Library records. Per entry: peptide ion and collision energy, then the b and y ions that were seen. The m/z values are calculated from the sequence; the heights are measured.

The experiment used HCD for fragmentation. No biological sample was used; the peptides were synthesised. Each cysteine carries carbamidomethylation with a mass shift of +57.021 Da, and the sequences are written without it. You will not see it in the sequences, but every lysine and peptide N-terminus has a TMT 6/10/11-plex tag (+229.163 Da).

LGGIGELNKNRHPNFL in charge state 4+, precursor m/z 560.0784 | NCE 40
457.297: 100 [b3], 537.663: 55 [b11+++], 583.349: 28 [b12+++], 653.714: 27 [b14+++], 627.403: 24 [b5], 756.445: 22 [b6], 570.381: 18 [b4], 400.276: 17 [b2],
343.254: 12 [b1], 279.170: 9 [y2], 132.102: 6 [y1], 684.889: 6 [y9++], 727.940: 6 [b10++], 805.991: 6 [b11++], 834.463: 6 [y12++], 490.266: 5 [y4],
741.431: 4 [y10++], 670.919: 3 [b9++], 615.700: 2 [b13+++], 627.867: 2 [y8++], 869.529: 2 [b7], 897.469: 2 [y7], 594.339: 1 [y13+++], 983.572: 1 [b8]

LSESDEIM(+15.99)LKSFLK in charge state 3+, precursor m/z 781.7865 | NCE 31
343.254: 100 [b1], 723.460: 100 [y4], 791.986: 100 [y9++], 376.276: 50 [y1], 810.950: 50 [b10++], 890.430: 50 [b6], 1001.053: 50 [y13++]

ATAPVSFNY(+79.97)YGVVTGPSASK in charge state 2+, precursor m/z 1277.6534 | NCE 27
473.292: 100 [b3], 876.499: 60 [y7], 669.413: 56 [b5], 775.451: 50 [y6], 975.567: 41 [y8], 402.255: 28 [b2], 376.276: 25 [y1], 463.308: 24 [y2],
718.430: 24 [y5], 1131.657: 22 [y10], 301.207: 19 [b1], 903.514: 17 [b7], 756.445: 15 [b6], 1294.720: 15 [y11], 1678.808: 15 [b13], 1579.740: 14 [b12],
1423.650: 13 [b10], 534.345: 10 [y3], 1017.557: 9 [b8], 1041.511: 8 [y17++], 1885.893: 8 [y15], 1651.793: 6 [y13]

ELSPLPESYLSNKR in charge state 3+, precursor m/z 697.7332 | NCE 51
359.213: 100 [b1], 559.329: 70 [b3], 472.297: 52 [b2], 175.119: 22 [y1], 769.466: 10 [b5], 656.382: 5 [b4], 733.452: 3 [y4], 1322.727: 2 [y9],
646.420: 1 [y3], 661.867: 1 [y9++], 846.536: 1 [y5], 1096.631: 1 [y7]

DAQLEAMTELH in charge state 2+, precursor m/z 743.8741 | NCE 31
156.077: 100 [y1], 857.457: 22 [b6], 269.161: 17 [y2], 1218.587: 17 [b9], 345.197: 16 [b1], 1331.671: 16 [b10], 786.419: 14 [b5], 988.497: 9 [b7],
657.377: 7 [b4], 544.293: 6 [b3], 1089.545: 6 [b8], 416.234: 4 [b2], 701.329: 4 [y6], 398.203: 3 [y3], 499.251: 3 [y4]

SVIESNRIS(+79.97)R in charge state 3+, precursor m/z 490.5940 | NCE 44
416.271: 100 [b2], 317.202: 40 [b1], 529.355: 38 [b3], 175.119: 19 [y1], 658.397: 19 [b4], 508.290: 6 [b7++], 745.429: 3 [b5], 859.472: 2 [b6]

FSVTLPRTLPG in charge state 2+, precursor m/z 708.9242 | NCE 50
173.092: 100 [y2], 464.271: 85 [b2], 664.387: 74 [b4], 563.339: 60 [b3], 377.239: 54 [b1], 640.378: 14 [y6], 777.471: 13 [b5], 286.176: 4 [y3],
753.462: 4 [y7], 515.816: 3 [b7++], 543.325: 3 [y5], 874.524: 3 [b6], 272.166: 2 [y5++], 854.509: 2 [y8], 1040.610: 2 [y10], 953.578: 1 [y9]

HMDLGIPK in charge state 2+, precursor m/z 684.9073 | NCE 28
473.328: 100 [y2], 613.297: 40 [b3], 783.402: 33 [b5], 896.486: 29 [b6], 367.229: 26 [b1], 756.518: 17 [y5], 643.434: 11 [y4], 1002.586: 11 [y7],
498.270: 10 [b2], 726.381: 9 [b4], 376.276: 8 [y1], 871.545: 8 [y6], 586.413: 4 [y3], 392.205: 2 [b5++]

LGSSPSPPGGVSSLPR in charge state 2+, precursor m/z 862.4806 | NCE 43
574.340: 100 [b4], 758.425: 98 [b6], 487.308: 93 [b3], 343.254: 84 [b1], 966.537: 69 [y10], 272.172: 66 [y2], 1150.621: 65 [y12], 400.276: 59 [b2],
1381.707: 46 [y15], 175.119: 43 [y1], 869.484: 41 [y9], 483.772: 18 [y10++], 385.256: 16 [y3], 1237.654: 16 [y13], 472.288: 15 [y4], 559.320: 14 [y5],
772.431: 14 [y8], 715.410: 13 [y7], 1053.569: 13 [y11], 1066.573: 12 [b10], 1324.686: 12 [y14], 1549.842: 11 [b15], 658.388: 8 [y6], 1009.552: 8 [b9],
1339.706: 8 [b13], 435.246: 6 [y9++], 1165.641: 5 [b11]

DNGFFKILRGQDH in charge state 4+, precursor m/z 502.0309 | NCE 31
617.349: 100 [b12+++], 156.077: 50 [y1], 516.262: 10 [b3], 584.332: 10 [b6++], 663.330: 10 [b4], 579.007: 5 [b11+++], 598.359: 5 [y8++], 640.874: 5 [b7++],
671.893: 5 [y9++]

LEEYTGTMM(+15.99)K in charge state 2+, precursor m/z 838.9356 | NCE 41
601.339: 100 [b3], 472.297: 92 [b2], 343.254: 74 [b1], 376.276: 50 [y1], 764.403: 43 [b4], 1023.520: 26 [b7], 865.450: 24 [b5], 922.472: 24 [b6],
1154.560: 6 [b8], 523.311: 2 [y2]

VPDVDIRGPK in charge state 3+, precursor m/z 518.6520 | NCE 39
400.271: 100 [y5++], 329.239: 20 [b1], 755.414: 18 [b5], 613.359: 14 [y9++], 507.319: 11 [y7++], 530.350: 11 [y3], 541.318: 11 [b3], 473.328: 4 [y2],
376.276: 3 [y1], 343.729: 2 [y4++], 640.387: 2 [b4], 512.803: 1 [b7++]

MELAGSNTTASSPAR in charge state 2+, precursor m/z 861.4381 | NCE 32
490.253: 100 [b2], 603.337: 60 [b3], 361.211: 53 [b1], 674.374: 47 [b4], 1119.539: 47 [y12], 1048.502: 40 [y11], 175.119: 33 [y1], 1232.623: 33 [y13],
1361.666: 33 [y14], 343.209: 20 [y3], 430.241: 13 [y4], 517.273: 13 [y5], 731.396: 13 [b5], 818.428: 13 [b6], 904.448: 13 [y9], 932.471: 13 [b7],
991.480: 13 [y10], 588.310: 7 [y6], 689.358: 7 [y7], 790.405: 7 [y8], 1033.519: 7 [b8], 1134.566: 7 [b9], 1205.603: 7 [b10], 1292.635: 7 [b11],
1379.667: 7 [b12], 1547.757: 7 [b14]